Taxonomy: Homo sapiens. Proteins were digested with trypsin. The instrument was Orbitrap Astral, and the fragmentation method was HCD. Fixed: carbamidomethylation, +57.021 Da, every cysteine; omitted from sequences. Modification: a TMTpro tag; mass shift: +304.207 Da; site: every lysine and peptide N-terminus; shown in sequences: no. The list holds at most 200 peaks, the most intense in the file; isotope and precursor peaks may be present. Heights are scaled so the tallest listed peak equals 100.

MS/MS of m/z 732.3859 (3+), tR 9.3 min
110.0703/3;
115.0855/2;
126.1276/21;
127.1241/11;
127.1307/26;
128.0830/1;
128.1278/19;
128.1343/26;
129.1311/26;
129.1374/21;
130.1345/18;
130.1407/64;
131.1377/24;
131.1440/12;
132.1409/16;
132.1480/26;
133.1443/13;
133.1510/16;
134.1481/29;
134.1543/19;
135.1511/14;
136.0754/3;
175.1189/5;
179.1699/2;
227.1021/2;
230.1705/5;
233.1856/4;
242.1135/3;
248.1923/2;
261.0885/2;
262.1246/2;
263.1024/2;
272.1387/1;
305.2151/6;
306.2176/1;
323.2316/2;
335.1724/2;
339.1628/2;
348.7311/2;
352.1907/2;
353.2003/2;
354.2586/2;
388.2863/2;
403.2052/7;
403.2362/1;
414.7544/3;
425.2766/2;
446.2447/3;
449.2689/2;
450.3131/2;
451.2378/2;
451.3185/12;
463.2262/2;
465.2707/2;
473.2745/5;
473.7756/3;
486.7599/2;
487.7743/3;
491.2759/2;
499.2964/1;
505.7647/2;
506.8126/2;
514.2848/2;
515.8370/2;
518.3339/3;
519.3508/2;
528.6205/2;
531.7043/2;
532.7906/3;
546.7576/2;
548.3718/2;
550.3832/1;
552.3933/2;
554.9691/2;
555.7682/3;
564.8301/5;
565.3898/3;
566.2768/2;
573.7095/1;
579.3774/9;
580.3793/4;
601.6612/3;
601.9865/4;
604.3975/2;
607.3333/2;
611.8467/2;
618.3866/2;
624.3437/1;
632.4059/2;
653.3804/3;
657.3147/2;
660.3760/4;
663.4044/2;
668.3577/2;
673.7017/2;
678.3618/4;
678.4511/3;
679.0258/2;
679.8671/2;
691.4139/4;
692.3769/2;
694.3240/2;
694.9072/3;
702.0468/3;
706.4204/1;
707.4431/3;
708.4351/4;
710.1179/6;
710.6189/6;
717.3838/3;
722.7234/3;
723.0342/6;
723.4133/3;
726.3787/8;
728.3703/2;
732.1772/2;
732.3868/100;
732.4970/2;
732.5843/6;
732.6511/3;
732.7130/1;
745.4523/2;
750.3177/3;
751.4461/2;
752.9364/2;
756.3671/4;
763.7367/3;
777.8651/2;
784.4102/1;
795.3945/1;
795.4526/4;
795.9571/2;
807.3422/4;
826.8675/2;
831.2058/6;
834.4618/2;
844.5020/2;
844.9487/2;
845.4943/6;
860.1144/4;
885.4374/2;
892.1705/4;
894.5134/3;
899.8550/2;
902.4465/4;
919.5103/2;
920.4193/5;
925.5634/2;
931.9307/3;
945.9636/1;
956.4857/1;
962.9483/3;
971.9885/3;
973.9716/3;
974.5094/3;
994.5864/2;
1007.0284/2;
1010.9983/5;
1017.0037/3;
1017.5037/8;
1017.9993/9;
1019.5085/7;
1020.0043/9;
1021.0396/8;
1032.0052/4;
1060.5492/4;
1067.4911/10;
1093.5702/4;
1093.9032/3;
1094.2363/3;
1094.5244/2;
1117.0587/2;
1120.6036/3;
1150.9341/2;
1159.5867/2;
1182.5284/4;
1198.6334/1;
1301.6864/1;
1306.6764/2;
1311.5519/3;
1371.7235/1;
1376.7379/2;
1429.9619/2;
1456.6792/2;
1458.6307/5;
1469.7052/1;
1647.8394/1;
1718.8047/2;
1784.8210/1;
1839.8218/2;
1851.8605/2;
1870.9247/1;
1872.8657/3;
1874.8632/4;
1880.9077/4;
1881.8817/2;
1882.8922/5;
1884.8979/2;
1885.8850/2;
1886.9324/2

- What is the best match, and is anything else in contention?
  KFEDFLGSMENNR
Posterior probability: 99%

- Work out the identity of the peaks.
  p³⁺ 732.3868
reporter ion 130.1407
reporter ion 134.1481
reporter ion 127.1307
reporter ion 129.1311
reporter ion 128.1343
reporter ion 132.1480
reporter ion 131.1377
reporter ion 126.1276
reporter ion 129.1374
reporter ion 134.1543
reporter ion 128.1278
reporter ion 130.1345
reporter ion 133.1510
reporter ion 132.1409
reporter ion 135.1511
reporter ion 133.1443
reporter ion 131.1440
reporter ion 127.1241
y9 1067.4911
p-H2O³⁺ 726.3787
y3 403.2052
cleaved tag 305.2151
y1 175.1189
y12 1458.6307
b4²⁺ 564.8301
y8 920.4193
y7 807.3422
y10 1182.5284
b6²⁺ 694.9072
b7²⁺ 723.4133
y11 1311.5519
y6 750.3177
cleaved tag 13C 306.2176
y2-NH3 272.1387

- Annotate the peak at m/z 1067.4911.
  m/z 1067.4911 corresponds to y9, i.e. the last 9 residues (FLGSMENNR), charge 1+.

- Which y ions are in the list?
  y1, y3, y6, y7, y8, y9, y10, y11 and y12.